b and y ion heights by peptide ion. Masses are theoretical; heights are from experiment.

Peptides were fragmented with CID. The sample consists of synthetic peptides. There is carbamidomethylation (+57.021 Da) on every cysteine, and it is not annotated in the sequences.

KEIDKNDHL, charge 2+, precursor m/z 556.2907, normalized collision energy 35
BEGIN PEAKS
{"mz": 258.145, "int": 5} (b2+)
{"mz": 269.161, "int": 17} (y2+)
{"mz": 313.666, "int": 1} (y5++)
{"mz": 371.229, "int": 7} (b3+)
{"mz": 384.188, "int": 5} (y3+)
{"mz": 486.256, "int": 37} (b4+)
{"mz": 490.743, "int": 100} (b8++)
{"mz": 492.243, "int": 29} (y8++)
{"mz": 498.231, "int": 7} (y4+)
{"mz": 614.351, "int": 10} (b5+)
{"mz": 626.326, "int": 22} (y5+)
{"mz": 728.394, "int": 2} (b6+)
{"mz": 741.353, "int": 15} (y6+)
{"mz": 843.421, "int": 23} (b7+)
{"mz": 854.437, "int": 36} (y7+)
{"mz": 983.479, "int": 26} (y8+)
END PEAKS

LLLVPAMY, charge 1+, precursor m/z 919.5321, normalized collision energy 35
BEGIN PEAKS
{"mz": 313.122, "int": 7} (y2+)
{"mz": 340.259, "int": 2} (b3+)
{"mz": 439.328, "int": 4} (b4+)
{"mz": 481.212, "int": 100} (y4+)
{"mz": 536.381, "int": 4} (b5+)
{"mz": 580.280, "int": 9} (y5+)
{"mz": 607.418, "int": 7} (b6+)
{"mz": 693.364, "int": 6} (y6+)
{"mz": 738.458, "int": 60} (b7+)
{"mz": 806.448, "int": 3} (y7+)
END PEAKS

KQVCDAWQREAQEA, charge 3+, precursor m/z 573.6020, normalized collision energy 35
BEGIN PEAKS
{"mz": 219.098, "int": 4} (y2+)
{"mz": 258.634, "int": 2} (b4++)
{"mz": 347.156, "int": 4} (y3+)
{"mz": 356.229, "int": 1} (b3+)
{"mz": 444.705, "int": 8} (b7++)
{"mz": 508.735, "int": 5} (b8++)
{"mz": 509.241, "int": 7} (y8++)
{"mz": 516.260, "int": 2} (b4+)
{"mz": 547.236, "int": 4} (y5+)
{"mz": 586.785, "int": 10} (b9++)
{"mz": 631.287, "int": 1} (b5+)
{"mz": 651.306, "int": 6} (b10++)
{"mz": 682.288, "int": 1} (y11++)
{"mz": 686.825, "int": 24} (b11++)
{"mz": 702.324, "int": 5} (b6+)
{"mz": 703.337, "int": 4} (y6+)
{"mz": 750.854, "int": 100} (b12++)
{"mz": 815.376, "int": 60} (b13++)
{"mz": 831.396, "int": 2} (y7+)
{"mz": 888.403, "int": 2} (b7+)
{"mz": 1017.475, "int": 2} (y8+)
END PEAKS

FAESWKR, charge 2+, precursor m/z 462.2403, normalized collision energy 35
BEGIN PEAKS
{"mz": 175.119, "int": 13} (y1+)
{"mz": 219.113, "int": 40} (b2+)
{"mz": 288.666, "int": 3} (y4++)
{"mz": 303.214, "int": 8} (y2+)
{"mz": 348.155, "int": 12} (b3+)
{"mz": 353.188, "int": 44} (y5++)
{"mz": 388.706, "int": 65} (y6++)
{"mz": 435.187, "int": 17} (b4+)
{"mz": 489.293, "int": 20} (y3+)
{"mz": 576.325, "int": 70} (y4+)
{"mz": 621.267, "int": 4} (b5+)
{"mz": 705.368, "int": 100} (y5+)
{"mz": 749.362, "int": 3} (b6+)
{"mz": 776.405, "int": 25} (y6+)
END PEAKS